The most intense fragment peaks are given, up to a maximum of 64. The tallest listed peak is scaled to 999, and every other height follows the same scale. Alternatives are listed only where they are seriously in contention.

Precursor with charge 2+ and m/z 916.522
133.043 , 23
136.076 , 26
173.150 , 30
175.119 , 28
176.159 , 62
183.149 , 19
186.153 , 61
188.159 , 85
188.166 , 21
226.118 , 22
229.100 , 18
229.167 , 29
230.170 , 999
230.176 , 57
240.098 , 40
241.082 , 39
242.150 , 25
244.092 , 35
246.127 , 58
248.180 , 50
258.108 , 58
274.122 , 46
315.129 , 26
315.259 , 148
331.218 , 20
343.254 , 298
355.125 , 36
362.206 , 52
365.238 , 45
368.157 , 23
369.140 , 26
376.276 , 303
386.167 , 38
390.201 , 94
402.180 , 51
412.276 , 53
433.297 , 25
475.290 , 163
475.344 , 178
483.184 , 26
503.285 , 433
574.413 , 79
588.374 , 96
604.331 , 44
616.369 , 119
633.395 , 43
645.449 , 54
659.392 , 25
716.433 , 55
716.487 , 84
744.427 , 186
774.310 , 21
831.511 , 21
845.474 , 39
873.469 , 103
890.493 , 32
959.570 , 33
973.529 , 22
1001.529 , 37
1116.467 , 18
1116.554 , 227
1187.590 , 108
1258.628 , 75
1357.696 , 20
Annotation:
230.170,whole tag
503.285,b2
376.276,y1
343.254,b1
1116.554,b7
744.427,b4
475.344,y2
475.290,a2
315.259,a1
616.369,b3
1187.590,b8
873.469,b5
588.374,a3
716.487,y5
574.413,y3
1258.628,b9
246.127,internal C[+57.0215]L-CO
258.108,internal QE
716.433,a4
645.449,y4
402.180,internal C[+57.0215]LQ
274.122,internal C[+57.0215]L
240.098,internal QE-H2O
845.474,a5
386.167,internal QEQ
1001.529,b6
244.092,internal QD
959.570,y7
315.129,internal QDA
242.150,internal LQ
133.043,immonium C(cam)
368.157,internal QEQ-H2O
973.529,a6
831.511,y6
1357.696,b10
Proposed sequence: [+229.1629]-LC[+57.0215]LQEQDAAVVK[+229.1629] (99%)
PTMs: a TMT 6/10/11-plex tag on the N-terminus, carbamidomethylation on C2 and a TMT 6/10/11-plex tag on K12
Monoisotopic mass: 1831.0279 Da
Cleavages seen: 11 of 11
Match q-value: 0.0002
Observed mass: 1831.029 Da
Order not shown by the fragments: none

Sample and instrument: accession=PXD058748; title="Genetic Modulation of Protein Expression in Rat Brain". This one is from Rattus norvegicus. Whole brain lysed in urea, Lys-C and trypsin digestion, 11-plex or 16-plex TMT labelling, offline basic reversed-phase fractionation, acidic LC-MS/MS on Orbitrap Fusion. Sample details: material: whole brain. Protein cleavage by trypsin. MS/MS on Orbitrap Fusion, fragmentation by HCD.